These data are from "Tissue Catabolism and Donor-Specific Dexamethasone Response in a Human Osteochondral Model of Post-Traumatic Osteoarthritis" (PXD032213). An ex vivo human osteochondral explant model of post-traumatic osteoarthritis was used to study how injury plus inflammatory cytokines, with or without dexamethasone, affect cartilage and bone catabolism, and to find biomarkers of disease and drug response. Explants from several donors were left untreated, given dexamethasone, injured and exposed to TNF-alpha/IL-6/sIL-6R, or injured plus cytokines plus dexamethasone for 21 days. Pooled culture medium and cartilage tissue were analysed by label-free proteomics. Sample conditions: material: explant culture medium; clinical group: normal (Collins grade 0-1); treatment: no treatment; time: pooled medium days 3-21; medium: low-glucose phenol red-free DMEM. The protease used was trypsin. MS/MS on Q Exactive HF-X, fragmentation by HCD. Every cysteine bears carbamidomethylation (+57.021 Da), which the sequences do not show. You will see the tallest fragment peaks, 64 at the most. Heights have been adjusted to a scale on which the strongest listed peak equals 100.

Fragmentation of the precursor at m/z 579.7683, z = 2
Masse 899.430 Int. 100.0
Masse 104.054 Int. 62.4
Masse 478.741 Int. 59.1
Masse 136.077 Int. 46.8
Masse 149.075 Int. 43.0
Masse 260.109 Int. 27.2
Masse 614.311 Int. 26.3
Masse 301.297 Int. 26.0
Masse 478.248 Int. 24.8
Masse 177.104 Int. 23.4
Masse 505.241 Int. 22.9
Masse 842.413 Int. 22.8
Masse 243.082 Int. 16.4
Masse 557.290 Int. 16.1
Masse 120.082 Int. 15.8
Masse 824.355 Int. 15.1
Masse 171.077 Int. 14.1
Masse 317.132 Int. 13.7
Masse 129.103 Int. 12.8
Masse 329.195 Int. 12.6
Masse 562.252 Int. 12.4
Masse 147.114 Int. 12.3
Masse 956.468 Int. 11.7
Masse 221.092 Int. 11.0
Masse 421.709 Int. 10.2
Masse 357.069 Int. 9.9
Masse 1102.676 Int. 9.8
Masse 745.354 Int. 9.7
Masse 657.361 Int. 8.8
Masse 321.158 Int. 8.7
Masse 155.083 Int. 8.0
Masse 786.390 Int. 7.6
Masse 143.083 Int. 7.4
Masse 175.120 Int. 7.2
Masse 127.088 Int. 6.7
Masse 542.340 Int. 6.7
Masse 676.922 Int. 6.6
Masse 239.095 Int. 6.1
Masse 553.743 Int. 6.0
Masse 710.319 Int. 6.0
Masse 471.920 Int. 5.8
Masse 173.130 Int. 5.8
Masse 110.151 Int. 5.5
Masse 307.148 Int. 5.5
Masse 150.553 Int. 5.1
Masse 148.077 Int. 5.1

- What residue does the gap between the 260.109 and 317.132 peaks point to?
  That is a gap of 57.023, so it matches glycine (G) (residue mass 57.021).

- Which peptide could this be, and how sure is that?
  1. MQGPMGPMGPR (very high, 99%)

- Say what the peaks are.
  899.43 -> y9+ | 104.05 -> imm M | 260.11 -> b2+ | 614.31 -> y6+ | 842.41 -> y8+ | 243.08 -> b2-NH3+ | 557.29 -> y5+ | 317.13 -> b3+ | 329.20 -> y3+ | 421.71 -> y8++ | 745.35 -> y7+ | 155.08 -> int GP | 175.12 -> y1+ | 127.09 -> int GP-CO

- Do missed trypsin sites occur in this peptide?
  None were missed.

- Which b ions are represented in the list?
  b2 and b3.

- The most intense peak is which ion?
  The ion y9+ accounts for m/z 899.430: the last 9 residues (GPMGPMGPR), charge 1+.